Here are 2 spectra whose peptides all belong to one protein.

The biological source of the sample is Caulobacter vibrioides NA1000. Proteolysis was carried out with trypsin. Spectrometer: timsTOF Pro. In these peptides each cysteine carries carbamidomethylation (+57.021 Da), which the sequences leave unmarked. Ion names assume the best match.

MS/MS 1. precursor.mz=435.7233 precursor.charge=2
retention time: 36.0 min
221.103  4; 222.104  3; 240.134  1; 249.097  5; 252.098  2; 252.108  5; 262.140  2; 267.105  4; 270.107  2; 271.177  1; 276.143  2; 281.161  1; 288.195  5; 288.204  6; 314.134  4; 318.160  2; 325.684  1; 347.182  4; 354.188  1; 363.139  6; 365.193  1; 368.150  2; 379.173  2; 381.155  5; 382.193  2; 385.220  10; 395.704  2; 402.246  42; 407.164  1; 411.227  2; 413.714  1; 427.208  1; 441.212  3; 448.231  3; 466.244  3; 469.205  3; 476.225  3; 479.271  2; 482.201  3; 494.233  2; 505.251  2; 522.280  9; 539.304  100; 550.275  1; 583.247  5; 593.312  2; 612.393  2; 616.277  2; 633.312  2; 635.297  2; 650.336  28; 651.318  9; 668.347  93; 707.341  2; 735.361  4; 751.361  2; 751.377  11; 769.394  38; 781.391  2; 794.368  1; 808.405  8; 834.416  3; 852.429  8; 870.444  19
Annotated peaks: 288.204 is y2 +IR; 402.246 is y3 +N; 539.304 is y4 +H; 668.347 is y5 +E; 769.394 is y6 +T; 469.205 is b4; 583.247 is b5 +N; 271.177 is y2-NH3; 385.220 is y3-NH3; 522.280 is y4-NH3; 650.336 is y5-H2O; 651.318 is y5-NH3; 751.377 is y6-H2O; 314.134 is b3-H2O; 441.212 is a4; 427.208 is parent-NH3(2+); 870.444 is parent; 252.108 is internal-HN; 365.193 is internal-HNI; 482.201 is internal-TEHN; 494.233 is internal-EHNI
Candidate peptides:
  TTEHNIR	0.99

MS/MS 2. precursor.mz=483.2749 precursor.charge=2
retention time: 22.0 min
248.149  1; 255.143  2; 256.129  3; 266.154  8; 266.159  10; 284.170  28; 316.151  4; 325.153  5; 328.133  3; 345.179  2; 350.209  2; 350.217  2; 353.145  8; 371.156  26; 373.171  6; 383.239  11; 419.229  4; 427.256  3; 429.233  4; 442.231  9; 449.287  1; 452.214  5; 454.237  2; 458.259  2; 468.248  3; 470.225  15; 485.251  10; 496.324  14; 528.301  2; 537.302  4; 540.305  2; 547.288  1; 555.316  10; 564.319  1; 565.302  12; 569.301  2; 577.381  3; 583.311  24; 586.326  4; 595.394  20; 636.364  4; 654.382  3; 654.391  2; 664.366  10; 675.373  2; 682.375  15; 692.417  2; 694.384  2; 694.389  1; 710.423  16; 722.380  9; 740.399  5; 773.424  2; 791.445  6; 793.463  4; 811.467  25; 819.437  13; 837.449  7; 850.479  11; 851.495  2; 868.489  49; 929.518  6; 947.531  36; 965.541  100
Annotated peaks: 284.170 is y2 +HK; 383.239 is y3 +V; 496.324 is y4 +L; 595.394 is y5 +V; 710.423 is y6 +D; 811.467 is y7 +T; 868.489 is y8 +G; 256.129 is b3 +PGT; 371.156 is b4 +D; 470.225 is b5 +V; 583.311 is b6 +L; 682.375 is b7 +V; 819.437 is b8 +H; 266.159 is y2-H2O; 692.417 is y6-H2O; 793.463 is y7-H2O; 850.479 is y8-H2O; 353.145 is b4-H2O; 452.214 is b5-H2O; 565.302 is b6-H2O; 664.366 is b7-H2O; 442.231 is a5; 555.316 is a6; 654.382 is a7; 791.445 is a8; 965.541 is parent; 316.151 is internal-TDV; 350.217 is internal-LVH; 373.171 is internal-GTDV; 427.256 is internal-DVLV; 429.233 is internal-TDVL; 449.287 is internal-VLVH
Candidate peptides:
  PGTDVLVHK	0.99

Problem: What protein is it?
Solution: OmpW family outer membrane cation channel (ompW, A0A0H3C811).

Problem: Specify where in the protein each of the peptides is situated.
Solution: TTEHNIR (89-95), PGTDVLVHK (99-107).

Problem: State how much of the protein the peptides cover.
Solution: Coverage = 16/214 residues = 7%.